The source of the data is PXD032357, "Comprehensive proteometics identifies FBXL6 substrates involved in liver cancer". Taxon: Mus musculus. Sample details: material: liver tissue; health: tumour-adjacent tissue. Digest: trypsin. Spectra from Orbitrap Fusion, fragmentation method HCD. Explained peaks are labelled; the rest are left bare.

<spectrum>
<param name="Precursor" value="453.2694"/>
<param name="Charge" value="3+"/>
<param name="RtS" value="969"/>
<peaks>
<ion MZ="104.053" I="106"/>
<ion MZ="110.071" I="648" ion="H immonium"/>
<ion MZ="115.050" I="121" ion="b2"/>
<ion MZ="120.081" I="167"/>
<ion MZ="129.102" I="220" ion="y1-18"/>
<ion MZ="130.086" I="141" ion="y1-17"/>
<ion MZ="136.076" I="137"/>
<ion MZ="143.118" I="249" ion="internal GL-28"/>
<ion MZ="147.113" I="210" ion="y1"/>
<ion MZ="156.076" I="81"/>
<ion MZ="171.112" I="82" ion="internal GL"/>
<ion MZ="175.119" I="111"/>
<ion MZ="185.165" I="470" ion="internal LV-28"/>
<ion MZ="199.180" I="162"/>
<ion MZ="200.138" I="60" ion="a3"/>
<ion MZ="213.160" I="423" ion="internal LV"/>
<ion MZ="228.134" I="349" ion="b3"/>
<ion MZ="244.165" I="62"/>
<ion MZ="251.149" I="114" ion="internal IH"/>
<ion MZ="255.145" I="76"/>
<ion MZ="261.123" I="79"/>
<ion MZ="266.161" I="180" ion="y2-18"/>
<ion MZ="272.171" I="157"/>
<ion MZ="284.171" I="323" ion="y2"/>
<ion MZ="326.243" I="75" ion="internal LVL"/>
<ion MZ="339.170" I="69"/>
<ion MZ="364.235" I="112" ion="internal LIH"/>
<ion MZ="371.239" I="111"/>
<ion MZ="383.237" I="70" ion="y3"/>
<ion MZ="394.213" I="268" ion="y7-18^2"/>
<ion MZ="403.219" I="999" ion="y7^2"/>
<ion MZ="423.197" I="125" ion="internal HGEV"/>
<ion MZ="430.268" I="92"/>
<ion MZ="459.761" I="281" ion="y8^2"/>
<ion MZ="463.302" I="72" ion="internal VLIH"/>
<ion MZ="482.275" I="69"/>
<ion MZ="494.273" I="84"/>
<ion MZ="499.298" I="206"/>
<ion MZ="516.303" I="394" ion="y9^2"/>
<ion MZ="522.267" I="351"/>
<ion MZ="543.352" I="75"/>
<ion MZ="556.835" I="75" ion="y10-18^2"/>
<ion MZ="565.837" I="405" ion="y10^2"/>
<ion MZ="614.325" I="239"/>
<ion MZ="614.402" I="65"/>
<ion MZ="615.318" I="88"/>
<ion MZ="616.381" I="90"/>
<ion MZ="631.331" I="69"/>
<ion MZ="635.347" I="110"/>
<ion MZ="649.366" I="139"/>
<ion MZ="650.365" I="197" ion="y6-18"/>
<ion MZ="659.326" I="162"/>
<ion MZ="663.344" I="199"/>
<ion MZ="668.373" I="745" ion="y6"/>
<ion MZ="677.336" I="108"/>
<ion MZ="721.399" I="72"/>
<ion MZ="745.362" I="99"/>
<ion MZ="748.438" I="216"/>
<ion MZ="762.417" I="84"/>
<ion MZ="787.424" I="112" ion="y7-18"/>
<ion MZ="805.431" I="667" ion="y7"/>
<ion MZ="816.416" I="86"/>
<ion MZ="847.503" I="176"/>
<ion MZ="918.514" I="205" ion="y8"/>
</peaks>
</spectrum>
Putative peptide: GGLVLIHGEVVHK (0.99)
Calculated mass: 1356.7878 Da
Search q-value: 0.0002
Protein: Phytanoyl-CoA dioxygenase domain-containing protein 1 (Phyhd1, Q9DB26)
Protein positions: 235-247
Taxon: Mus musculus
Neutral mass: 1356.786 Da
Order not fixed by the main ion series: G8-V10